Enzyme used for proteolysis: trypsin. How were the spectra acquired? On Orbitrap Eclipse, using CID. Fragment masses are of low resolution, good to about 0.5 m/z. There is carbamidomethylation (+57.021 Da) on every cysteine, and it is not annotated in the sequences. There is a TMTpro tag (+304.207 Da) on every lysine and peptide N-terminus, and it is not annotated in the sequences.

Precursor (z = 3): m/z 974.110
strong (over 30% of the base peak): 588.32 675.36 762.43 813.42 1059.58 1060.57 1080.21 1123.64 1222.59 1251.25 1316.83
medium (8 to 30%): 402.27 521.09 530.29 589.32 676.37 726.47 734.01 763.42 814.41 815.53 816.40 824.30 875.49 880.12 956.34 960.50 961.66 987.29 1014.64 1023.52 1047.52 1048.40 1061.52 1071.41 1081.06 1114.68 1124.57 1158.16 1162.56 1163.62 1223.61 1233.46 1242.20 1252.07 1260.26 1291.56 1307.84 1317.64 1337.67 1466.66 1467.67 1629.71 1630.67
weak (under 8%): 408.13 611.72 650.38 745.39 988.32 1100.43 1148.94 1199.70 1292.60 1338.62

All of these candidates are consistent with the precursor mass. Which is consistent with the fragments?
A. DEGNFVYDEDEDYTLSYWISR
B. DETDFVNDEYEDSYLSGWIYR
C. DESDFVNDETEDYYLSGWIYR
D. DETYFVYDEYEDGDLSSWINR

D, i.e. DETYFVYDEYEDGDLSSWINR. Looking at matched b and y ions, we get 2 for A, 2 for B, 1 for C and 17 for D.

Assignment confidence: 0.99
Assignments:
y3: 402.27
b6^2: 530.29
y4: 588.32
y4 iso1: 589.32
b7^2: 611.72
b3: 650.38
y5: 675.36
y5 iso1: 676.37
b9^2: 734.01
y6-NH3: 745.39
y6: 762.43
y6 iso1: 763.42
b4: 813.42
b4 iso1: 814.41
b10^2: 815.53
y7: 875.49
b11^2: 880.12
b5: 960.50
b5 iso1: 961.66
b14-H2O^2: 1014.64
b14^2: 1023.52
y9: 1047.52
y9 iso1: 1048.40
b6: 1059.58
b6 iso1: 1060.57
b15^2: 1080.21
b16-H2O^2: 1114.68
b16^2: 1123.64
b17-H2O^2: 1158.16
y10: 1162.56
y10 iso1: 1163.62
b7: 1222.59
b7 iso1: 1223.61
y20-H2O^2: 1242.20
y20^2: 1251.25
b18^2: 1260.26
y11: 1291.56
y11 iso1: 1292.60
b19^2: 1316.83
b8: 1337.67
b8 iso1: 1338.62
b9: 1466.66
b9 iso1: 1467.67
b10: 1629.71
b10 iso1: 1630.67